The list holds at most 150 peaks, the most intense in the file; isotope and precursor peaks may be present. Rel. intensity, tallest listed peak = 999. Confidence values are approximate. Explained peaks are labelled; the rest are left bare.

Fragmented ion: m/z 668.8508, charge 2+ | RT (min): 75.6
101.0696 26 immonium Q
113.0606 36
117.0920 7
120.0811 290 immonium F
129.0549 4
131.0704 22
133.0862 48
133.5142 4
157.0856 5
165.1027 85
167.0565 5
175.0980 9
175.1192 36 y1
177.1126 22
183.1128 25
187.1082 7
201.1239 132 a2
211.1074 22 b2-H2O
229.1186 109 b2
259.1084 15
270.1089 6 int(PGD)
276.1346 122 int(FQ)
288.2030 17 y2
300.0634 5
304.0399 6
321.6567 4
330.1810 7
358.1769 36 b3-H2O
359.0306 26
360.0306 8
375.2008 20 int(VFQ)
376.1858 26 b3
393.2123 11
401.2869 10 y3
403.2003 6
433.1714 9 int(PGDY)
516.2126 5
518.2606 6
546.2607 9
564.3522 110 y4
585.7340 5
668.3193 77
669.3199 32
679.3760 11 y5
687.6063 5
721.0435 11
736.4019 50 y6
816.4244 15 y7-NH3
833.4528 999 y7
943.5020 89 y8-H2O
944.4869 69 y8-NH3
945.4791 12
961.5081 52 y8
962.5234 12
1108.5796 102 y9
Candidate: EVFQPGDYIIR (near certain, 99%)
Modified residues: none
Precursor mass error: +3.5 ppm
Neutral mass: 1335.687 Da
Order taken from the database: E1-V2

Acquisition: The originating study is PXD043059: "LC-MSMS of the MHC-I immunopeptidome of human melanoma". Sample organism: Homo sapiens. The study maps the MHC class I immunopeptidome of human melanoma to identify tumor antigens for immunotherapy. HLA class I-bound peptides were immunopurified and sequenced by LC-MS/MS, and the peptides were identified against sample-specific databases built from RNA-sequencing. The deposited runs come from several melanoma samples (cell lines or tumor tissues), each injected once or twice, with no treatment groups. Conditions of this sample: extract: MHC class I immunoprecipitated peptides. The peptides went into the measurement without being digested by a protease. These spectra were measured on orbitrap.